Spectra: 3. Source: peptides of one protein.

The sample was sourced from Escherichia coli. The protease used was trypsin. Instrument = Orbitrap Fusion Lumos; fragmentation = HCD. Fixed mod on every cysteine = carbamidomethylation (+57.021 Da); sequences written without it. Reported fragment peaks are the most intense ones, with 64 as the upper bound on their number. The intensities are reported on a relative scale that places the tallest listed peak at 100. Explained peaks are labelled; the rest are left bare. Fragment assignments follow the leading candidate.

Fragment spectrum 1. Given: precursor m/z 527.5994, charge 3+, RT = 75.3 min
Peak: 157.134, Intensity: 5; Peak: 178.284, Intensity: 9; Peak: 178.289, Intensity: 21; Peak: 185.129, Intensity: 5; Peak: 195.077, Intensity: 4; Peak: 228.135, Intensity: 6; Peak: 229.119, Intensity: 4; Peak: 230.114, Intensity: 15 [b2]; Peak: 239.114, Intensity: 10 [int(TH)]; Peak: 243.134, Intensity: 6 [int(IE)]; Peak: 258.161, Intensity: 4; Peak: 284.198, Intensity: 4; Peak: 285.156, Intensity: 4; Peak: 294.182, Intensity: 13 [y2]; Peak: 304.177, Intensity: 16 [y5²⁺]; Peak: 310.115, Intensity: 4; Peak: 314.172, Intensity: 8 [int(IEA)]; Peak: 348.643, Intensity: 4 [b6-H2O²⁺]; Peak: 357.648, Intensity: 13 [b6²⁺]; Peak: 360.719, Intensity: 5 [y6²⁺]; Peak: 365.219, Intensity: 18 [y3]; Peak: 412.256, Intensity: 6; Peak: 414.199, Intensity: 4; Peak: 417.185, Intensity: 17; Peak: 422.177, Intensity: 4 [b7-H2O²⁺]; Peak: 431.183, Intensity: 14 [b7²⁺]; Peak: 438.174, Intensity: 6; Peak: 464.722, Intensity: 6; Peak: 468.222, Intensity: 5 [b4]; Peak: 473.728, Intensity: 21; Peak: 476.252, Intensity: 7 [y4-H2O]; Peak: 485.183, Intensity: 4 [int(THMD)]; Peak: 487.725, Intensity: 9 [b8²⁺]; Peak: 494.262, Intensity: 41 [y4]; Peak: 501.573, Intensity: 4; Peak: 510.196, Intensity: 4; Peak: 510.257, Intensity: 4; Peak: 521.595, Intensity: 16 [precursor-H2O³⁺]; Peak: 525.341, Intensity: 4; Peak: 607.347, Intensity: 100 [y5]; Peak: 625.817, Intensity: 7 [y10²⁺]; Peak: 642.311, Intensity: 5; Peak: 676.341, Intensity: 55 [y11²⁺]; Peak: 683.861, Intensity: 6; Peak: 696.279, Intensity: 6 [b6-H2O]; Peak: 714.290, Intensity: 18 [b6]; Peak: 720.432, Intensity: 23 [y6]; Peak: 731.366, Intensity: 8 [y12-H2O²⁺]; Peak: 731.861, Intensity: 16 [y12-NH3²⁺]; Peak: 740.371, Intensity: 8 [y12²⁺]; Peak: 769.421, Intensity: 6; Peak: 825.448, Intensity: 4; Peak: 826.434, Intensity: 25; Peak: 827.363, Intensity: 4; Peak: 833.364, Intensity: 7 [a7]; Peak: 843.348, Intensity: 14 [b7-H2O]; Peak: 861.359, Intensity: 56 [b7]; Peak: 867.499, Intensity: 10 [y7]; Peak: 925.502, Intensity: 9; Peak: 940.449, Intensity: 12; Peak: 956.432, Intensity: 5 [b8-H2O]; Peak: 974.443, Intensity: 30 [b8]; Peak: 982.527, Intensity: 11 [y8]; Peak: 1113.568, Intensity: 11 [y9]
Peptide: TQTHMDFIIEAFK (confidence 99%)

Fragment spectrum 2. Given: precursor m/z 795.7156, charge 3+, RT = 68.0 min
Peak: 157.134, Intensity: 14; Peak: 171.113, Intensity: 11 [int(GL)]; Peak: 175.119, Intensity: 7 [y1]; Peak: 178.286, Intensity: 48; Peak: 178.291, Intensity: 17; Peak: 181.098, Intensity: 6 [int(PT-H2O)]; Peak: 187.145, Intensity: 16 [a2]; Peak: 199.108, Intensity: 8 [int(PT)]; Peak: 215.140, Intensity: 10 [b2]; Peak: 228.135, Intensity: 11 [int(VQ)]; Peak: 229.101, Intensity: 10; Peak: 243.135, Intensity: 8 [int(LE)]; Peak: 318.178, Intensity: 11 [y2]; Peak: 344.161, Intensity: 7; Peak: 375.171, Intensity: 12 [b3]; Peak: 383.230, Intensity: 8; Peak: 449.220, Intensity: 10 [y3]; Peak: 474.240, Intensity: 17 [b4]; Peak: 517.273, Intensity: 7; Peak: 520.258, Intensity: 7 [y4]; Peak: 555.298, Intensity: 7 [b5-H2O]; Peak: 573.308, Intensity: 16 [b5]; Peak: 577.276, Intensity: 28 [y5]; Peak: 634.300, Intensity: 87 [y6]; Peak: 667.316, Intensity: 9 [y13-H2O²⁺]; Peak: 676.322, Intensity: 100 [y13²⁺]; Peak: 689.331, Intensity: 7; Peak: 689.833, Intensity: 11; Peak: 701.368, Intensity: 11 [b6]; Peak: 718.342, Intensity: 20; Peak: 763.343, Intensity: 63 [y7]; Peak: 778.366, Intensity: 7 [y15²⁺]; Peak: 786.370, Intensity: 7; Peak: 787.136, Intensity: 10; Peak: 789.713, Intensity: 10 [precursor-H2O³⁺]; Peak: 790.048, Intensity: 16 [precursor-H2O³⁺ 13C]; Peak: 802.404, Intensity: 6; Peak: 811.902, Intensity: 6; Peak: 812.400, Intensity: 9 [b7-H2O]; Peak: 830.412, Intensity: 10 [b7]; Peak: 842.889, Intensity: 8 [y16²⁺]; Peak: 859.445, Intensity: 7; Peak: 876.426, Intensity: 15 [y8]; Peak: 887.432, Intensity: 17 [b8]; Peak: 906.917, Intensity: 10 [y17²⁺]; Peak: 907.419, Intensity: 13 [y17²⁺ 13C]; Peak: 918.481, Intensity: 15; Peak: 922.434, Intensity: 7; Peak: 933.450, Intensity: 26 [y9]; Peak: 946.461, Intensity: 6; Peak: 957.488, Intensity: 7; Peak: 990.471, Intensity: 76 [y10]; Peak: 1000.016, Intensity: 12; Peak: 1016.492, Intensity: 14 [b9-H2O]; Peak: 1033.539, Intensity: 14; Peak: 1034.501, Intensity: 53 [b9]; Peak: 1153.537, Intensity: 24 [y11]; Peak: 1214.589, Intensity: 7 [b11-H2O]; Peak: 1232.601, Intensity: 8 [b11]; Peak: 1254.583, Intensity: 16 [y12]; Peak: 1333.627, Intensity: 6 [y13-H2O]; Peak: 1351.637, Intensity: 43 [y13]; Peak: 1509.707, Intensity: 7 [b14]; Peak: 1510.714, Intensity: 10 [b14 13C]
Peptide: TLCVVQEGFPTYGGLEGGAME[+14.0157]R (confidence 90%)

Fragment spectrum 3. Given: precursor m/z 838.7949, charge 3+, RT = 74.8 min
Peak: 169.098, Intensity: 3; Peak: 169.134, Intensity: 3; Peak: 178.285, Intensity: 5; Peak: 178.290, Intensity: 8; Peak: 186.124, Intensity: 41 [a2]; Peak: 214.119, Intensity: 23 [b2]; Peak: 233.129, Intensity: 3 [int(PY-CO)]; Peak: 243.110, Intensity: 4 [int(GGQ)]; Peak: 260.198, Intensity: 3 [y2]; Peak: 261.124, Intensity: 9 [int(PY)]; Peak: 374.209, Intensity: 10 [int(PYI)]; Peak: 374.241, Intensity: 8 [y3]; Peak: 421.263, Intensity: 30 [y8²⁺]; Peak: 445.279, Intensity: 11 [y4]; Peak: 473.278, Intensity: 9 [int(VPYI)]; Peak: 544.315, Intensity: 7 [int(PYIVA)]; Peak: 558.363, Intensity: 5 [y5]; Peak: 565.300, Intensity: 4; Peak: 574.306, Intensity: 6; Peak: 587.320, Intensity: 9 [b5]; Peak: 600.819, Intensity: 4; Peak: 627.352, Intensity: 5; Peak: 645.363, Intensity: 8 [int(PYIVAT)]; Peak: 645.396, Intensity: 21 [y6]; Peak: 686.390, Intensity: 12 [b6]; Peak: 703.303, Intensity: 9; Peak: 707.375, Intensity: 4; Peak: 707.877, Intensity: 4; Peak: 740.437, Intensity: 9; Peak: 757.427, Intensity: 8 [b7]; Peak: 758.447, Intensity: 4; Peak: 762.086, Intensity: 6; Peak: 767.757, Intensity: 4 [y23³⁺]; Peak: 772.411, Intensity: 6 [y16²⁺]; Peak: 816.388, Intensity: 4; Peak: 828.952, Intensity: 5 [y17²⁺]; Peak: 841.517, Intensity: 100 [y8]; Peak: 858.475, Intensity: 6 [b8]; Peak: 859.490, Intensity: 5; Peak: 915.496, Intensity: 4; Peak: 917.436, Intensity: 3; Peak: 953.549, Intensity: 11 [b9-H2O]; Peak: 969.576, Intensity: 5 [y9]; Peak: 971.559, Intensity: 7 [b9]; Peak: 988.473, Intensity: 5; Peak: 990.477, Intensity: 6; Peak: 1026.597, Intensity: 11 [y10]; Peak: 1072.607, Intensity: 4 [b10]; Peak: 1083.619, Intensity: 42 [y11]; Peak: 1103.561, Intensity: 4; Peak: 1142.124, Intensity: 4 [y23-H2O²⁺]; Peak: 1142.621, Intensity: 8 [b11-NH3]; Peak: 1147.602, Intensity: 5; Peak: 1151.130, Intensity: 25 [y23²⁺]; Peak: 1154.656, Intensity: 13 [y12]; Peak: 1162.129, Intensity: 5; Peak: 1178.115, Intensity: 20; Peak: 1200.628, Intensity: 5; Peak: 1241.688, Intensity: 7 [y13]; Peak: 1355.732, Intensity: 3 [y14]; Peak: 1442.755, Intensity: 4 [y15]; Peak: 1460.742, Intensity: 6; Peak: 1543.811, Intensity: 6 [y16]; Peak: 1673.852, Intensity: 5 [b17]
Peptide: NVPYIVATITSNSAGGQPVSLANLK (confidence 99%)

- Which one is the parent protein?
  Tryptophanase (tnaA, Q8XB34).

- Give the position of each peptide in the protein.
  NVPYIVATITSNSAGGQPVSLANLK (187-211), TLCVVQEGFPTYGGLEGGAMER (296-317), TQTHMDFIIEAFK (428-440).

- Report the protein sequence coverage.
  60 of 471 residues, which is 13%.